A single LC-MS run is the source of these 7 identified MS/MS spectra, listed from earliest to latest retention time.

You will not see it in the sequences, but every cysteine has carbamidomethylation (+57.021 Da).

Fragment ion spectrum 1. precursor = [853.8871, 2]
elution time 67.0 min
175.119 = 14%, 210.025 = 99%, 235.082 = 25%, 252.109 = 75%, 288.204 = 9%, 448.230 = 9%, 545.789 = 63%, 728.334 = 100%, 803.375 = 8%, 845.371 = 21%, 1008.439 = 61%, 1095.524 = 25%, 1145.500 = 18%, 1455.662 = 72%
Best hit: NHPNVHPNMTCMVR, probability 0.90
Identified fragments:
175.119 = 14% y1, 210.025 = 99% none, 235.082 = 25% b2-NH3, 252.109 = 75% b2, 288.204 = 9% none, 448.230 = 9% HPNV internal, 545.789 = 63% none, 728.334 = 100% y12++, 803.375 = 8% none, 845.371 = 21% precursor-NH3++, 1008.439 = 61% y8, 1095.524 = 25% none, 1145.500 = 18% y9, 1455.662 = 72% y12

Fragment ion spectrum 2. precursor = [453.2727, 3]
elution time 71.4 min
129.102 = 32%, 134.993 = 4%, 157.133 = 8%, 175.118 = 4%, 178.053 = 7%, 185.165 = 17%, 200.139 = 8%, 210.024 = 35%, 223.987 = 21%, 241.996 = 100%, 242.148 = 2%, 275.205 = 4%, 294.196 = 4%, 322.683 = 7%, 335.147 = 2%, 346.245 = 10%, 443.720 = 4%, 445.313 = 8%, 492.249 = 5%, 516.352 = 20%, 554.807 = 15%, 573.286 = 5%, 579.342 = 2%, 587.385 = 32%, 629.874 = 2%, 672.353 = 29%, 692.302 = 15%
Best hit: VTKEDVVAAVAKK, probability 0.99
Identified fragments:
129.102 = 32% y1-H2O, 134.993 = 4% none, 157.133 = 8% none, 175.118 = 4% none, 178.053 = 7% none, 185.165 = 17% none, 200.139 = 8% none, 210.024 = 35% none, 223.987 = 21% none, 241.996 = 100% none, 242.148 = 2% VAA internal, 275.205 = 4% y2, 294.196 = 4% y6++, 322.683 = 7% none, 335.147 = 2% none, 346.245 = 10% y3, 443.720 = 4% none, 445.313 = 8% y4, 492.249 = 5% none, 516.352 = 20% y5, 554.807 = 15% none, 573.286 = 5% b5, 579.342 = 2% y11++, 587.385 = 32% y6, 629.874 = 2% y12++, 672.353 = 29% b6, 692.302 = 15% none

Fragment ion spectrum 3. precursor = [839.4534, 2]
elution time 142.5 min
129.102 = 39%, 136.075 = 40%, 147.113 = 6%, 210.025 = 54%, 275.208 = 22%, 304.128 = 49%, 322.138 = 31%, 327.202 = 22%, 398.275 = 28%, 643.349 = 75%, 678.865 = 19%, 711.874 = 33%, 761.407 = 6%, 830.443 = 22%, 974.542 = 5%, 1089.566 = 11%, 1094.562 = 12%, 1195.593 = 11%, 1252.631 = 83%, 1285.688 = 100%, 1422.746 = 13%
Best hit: VGVGLGTNYEQWVKK, probability 0.99
Identified fragments:
129.102 = 39% a2, 136.075 = 40% imm Y, 147.113 = 6% y1, 210.025 = 54% none, 275.208 = 22% y2, 304.128 = 49% none, 322.138 = 31% none, 327.202 = 22% GVGL internal, 398.275 = 28% none, 643.349 = 75% none, 678.865 = 19% none, 711.874 = 33% y12++, 761.407 = 6% y13++, 830.443 = 22% precursor-H2O++, 974.542 = 5% none, 1089.566 = 11% none, 1094.562 = 12% y8, 1195.593 = 11% none, 1252.631 = 83% y10, 1285.688 = 100% none, 1422.746 = 13% y12
Probable second peptide in the scan: GTYAPVDKLDLICGR, charge 2, m/z 839.44; its peaks: b3 322.14, y8 974.54, y9 1089.57, y11 1285.69

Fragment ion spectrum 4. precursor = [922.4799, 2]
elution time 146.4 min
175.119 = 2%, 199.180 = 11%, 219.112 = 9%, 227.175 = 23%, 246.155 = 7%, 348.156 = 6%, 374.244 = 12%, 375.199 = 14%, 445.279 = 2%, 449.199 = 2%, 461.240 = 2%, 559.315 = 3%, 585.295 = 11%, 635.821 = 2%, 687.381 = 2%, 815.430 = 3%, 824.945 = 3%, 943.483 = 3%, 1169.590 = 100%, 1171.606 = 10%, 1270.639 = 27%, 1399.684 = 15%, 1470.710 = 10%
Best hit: LLFAETPEQQQAIEAR, probability 0.99
Identified fragments:
175.119 = 2% y1, 199.180 = 11% a2, 219.112 = 9% FA internal, 227.175 = 23% b2, 246.155 = 7% y2, 348.156 = 6% FAE internal, 374.244 = 12% b3, 375.199 = 14% y3, 445.279 = 2% b4, 449.199 = 2% FAET internal, 461.240 = 2% LFAE internal, 559.315 = 3% y5, 585.295 = 11% y10++, 635.821 = 2% y11++, 687.381 = 2% y6, 815.430 = 3% y7, 824.945 = 3% none, 943.483 = 3% y8, 1169.590 = 100% y10, 1171.606 = 10% none, 1270.639 = 27% y11, 1399.684 = 15% y12, 1470.710 = 10% y13

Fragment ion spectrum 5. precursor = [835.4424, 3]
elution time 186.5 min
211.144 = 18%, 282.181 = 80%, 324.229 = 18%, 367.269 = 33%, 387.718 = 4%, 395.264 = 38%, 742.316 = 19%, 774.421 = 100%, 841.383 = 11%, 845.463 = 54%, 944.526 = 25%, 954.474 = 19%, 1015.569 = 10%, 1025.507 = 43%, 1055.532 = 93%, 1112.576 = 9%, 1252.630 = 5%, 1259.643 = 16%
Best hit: APLLPEGYYLKDEAVAPAFNAVR, probability 0.90
Identified fragments:
211.144 = 18% PL internal, 282.181 = 80% b3, 324.229 = 18% PLL internal, 367.269 = 33% a4, 387.718 = 4% y7++, 395.264 = 38% b4, 742.316 = 19% none, 774.421 = 100% y7, 841.383 = 11% none, 845.463 = 54% y8, 944.526 = 25% y9, 954.474 = 19% none, 1015.569 = 10% y10, 1025.507 = 43% none, 1055.532 = 93% y19++, 1112.576 = 9% none, 1252.630 = 5% none, 1259.643 = 16% y12

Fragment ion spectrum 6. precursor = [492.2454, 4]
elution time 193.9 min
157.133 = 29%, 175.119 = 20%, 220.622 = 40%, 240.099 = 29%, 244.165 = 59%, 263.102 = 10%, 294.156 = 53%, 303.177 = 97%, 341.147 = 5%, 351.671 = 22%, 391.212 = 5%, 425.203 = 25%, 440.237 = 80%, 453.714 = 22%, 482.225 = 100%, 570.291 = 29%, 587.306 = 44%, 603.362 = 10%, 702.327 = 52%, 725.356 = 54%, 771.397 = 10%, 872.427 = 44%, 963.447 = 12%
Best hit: EQTLRDFLGGFDFHGAR, probability 0.99
Identified fragments:
157.133 = 29% none, 175.119 = 20% y1, 220.622 = 40% y4++, 240.099 = 29% b2-H2O, 244.165 = 59% none, 263.102 = 10% DF internal, 294.156 = 53% y5++, 303.177 = 97% y3, 341.147 = 5% b3-H2O, 351.671 = 22% y6++, 391.212 = 5% none, 425.203 = 25% y7++, 440.237 = 80% y4, 453.714 = 22% y8++, 482.225 = 100% y9++, 570.291 = 29% y15+++, 587.306 = 44% y5, 603.362 = 10% none, 702.327 = 52% y6, 725.356 = 54% b6-H2O, 771.397 = 10% none, 872.427 = 44% b7-H2O, 963.447 = 12% y9

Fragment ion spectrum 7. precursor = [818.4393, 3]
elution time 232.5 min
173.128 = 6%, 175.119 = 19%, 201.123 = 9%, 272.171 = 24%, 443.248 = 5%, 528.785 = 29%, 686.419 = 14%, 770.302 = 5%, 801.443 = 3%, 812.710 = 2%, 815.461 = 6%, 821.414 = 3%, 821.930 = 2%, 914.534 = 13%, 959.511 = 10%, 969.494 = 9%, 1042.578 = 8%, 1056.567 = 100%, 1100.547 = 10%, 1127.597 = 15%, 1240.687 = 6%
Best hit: SILELGGNNAMILAPSADLDLAVR, probability 0.90
Identified fragments:
173.128 = 6% a2, 175.119 = 19% y1, 201.123 = 9% b2, 272.171 = 24% none, 443.248 = 5% b4, 528.785 = 29% y10++, 686.419 = 14% y6, 770.302 = 5% none, 801.443 = 3% y7, 812.710 = 2% none, 815.461 = 6% none, 821.414 = 3% none, 821.930 = 2% none, 914.534 = 13% none, 959.511 = 10% y9, 969.494 = 9% b10, 1042.578 = 8% none, 1056.567 = 100% y10, 1100.547 = 10% b11, 1127.597 = 15% y11, 1240.687 = 6% y12

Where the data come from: The sample analysed here came from Pseudomonas putida KT2440. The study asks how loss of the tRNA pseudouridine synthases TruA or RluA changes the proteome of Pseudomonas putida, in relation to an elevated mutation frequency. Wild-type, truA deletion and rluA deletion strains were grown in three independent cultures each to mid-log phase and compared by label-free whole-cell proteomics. Sample conditions: strain: PaW85 (KT2440 isogenic); material: whole cells; genotype: wild type; medium: M9 glucose + casamino acids; time: mid-log phase. Proteolysis: trypsin. Spectrometer: LTQ Orbitrap XL.